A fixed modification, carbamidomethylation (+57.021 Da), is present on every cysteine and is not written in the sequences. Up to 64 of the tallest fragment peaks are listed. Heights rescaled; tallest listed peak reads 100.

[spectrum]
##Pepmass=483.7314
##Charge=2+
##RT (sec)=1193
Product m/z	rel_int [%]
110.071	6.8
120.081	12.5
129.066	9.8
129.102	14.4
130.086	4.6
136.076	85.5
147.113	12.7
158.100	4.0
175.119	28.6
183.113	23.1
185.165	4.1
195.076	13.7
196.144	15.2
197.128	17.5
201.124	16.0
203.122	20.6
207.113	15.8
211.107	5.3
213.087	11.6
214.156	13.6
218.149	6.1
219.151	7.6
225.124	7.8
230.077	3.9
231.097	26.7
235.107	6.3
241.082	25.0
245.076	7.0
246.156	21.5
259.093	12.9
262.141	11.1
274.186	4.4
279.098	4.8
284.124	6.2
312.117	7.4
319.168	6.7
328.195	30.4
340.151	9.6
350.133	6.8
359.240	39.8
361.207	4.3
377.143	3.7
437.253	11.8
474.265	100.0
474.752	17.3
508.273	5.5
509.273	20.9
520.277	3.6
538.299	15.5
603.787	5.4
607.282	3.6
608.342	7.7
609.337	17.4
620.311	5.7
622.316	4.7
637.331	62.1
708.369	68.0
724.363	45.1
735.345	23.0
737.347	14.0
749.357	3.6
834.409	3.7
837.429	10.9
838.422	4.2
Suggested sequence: EEAYDLAR
Confidence: near certain
Next best: none in contention
Chemical formula: C41H63N11O16
Share of listed intensity explained: 49%
Protein match: Proteasome subunit beta type-5 (Psmb5, O55234)
Residues: 209-216
Taxon: Mus musculus
Precursor neutral mass: 965.448 Da
Termini: one end was not made by the enzyme
Order not shown by the fragments: none
Identified fragments:
* 136.076 = immonium Y
* 175.119 = y1
* 207.113 = int AY-28
* 231.097 = a2
* 235.107 = int AY
* 241.082 = b2-18
* 246.156 = y2
* 259.093 = b2
* 279.098 = int YD
* 312.117 = b3-18
* 319.168 = y5^2
* 350.133 = int AYD
* 359.240 = y3
* 474.265 = y4
* 637.331 = y5
* 708.369 = y6

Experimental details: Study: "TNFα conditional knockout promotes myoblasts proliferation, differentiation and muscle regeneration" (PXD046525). Derived from Mus musculus. Sample details: material: primary myoblasts; genotype: floxed control (Tnf flox); time: 2 days differentiation; extract: cytoplasmic protein fraction. The enzyme used for digestion was trypsin. MS/MS on Orbitrap Exploris 480, fragmentation by HCD.